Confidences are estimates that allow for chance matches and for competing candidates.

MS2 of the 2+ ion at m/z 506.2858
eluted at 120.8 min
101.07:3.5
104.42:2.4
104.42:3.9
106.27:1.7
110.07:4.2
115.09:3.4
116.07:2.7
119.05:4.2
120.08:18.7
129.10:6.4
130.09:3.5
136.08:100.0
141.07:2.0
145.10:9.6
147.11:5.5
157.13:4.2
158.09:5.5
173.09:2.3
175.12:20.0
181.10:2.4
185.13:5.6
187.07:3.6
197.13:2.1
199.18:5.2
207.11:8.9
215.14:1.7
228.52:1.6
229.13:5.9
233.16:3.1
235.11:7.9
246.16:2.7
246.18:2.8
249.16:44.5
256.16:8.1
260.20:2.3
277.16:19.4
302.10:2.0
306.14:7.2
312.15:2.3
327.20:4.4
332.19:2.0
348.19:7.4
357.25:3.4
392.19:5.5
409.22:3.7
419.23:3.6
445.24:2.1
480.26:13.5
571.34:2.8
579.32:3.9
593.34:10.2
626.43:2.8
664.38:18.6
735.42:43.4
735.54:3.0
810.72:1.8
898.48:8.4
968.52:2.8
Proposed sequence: LYAALAYAR
Chance of being right: 0.99
Also possible: none in contention
PTMs: none
Calculated mass: 1010.5549 Da
Precursor mass error: +2.1 ppm
Intensity explained: 74%
Backbone bonds with an ion: 8 of 8
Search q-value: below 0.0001
Protein: 2-oxoacid:ferredoxin/flavodoxin oxidoreductase, gamma subunit (L490_4275, A0ABR4RJK6)
Species: Bordetella bronchiseptica
Order not fixed by the main ion series: none
Identified fragments: 136.08 is Imm-Y; 157.13 is int. AL-28; 158.09 is y1-17; 175.12 is y1; 185.13 is int. AL; 207.11 is int. YA-28; 229.13 is y2-17; 235.11 is int. YA; 246.16 is y2; 249.16 is a2; 256.16 is int. AAL; 277.16 is b2; 306.14 is int. YAA; 327.20 is int. AALA; 348.19 is b3; 392.19 is y3-17; 409.22 is y3; 419.23 is b4; 480.26 is y4; 593.34 is y5; 664.38 is y6; 735.42 is y7; 898.48 is y8

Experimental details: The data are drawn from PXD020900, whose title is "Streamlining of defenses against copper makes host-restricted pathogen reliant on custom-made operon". The origin of the sample is Bordetella bronchiseptica. Recorded for this sample: material: cells; medium: Stainer-Scholte medium. enzyme=trypsin. The instrument in this experiment was Q Exactive.